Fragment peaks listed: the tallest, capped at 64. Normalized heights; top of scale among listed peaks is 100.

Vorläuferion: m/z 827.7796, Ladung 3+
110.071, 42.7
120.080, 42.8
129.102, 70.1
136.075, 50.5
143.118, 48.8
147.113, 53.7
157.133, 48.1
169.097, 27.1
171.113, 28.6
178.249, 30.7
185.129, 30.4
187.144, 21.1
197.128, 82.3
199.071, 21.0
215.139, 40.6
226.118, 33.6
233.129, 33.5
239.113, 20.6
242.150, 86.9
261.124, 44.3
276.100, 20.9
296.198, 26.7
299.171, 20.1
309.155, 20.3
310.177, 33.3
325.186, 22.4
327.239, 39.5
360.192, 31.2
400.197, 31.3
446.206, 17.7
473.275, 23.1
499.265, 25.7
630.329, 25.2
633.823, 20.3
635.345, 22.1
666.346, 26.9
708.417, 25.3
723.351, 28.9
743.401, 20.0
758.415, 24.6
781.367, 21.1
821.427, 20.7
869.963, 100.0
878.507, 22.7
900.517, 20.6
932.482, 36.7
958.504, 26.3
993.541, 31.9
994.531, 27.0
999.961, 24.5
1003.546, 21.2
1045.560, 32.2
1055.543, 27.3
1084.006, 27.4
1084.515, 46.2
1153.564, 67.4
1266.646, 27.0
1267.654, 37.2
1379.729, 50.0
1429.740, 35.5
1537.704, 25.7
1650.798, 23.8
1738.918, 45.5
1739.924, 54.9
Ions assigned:
ion	m/z
y1-H2O	129.102
imm. Y	136.075
y1	147.113
a2	157.133
b2	185.129
b3	242.150
GIQ internal	299.171
y2	310.177
PYV internal	360.192
GIQM(+15.99) internal	446.206
IPYV internal	473.275
b6	630.329
y11 2+	633.823
b7	743.401
y14 2+	821.427
y15 2+	869.963
y8	878.507
y9	993.541
y18-NH3 2+	1055.543
y10	1153.564
y11	1266.646
y11 isotope	1267.654
y12	1379.729
y15	1738.918
y15 isotope	1739.924
Putative IDs:
#1 ALGIQM(+15.99)IPYVLIC(+57.02)DGKGNIVYK (99%)
Mods: oxidation on M6 and carbamidomethylation on C13
Calculated monoisotopic mass: 2480.3171 Da
Precursor mass error: -0.1 ppm
Bond coverage: 12 of 21
Measured neutral mass: 2480.317 Da

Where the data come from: This sample is of Prevotella intermedia ATCC 25611 = DSM 20706 origin. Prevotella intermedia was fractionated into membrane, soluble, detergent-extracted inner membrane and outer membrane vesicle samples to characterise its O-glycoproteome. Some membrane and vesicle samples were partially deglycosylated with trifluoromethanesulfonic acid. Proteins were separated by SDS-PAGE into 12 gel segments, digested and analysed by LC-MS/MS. Experimental condition: strain: ATCC 25611. Digestion of the proteins employed trypsin. Instrument | Orbitrap Fusion Lumos.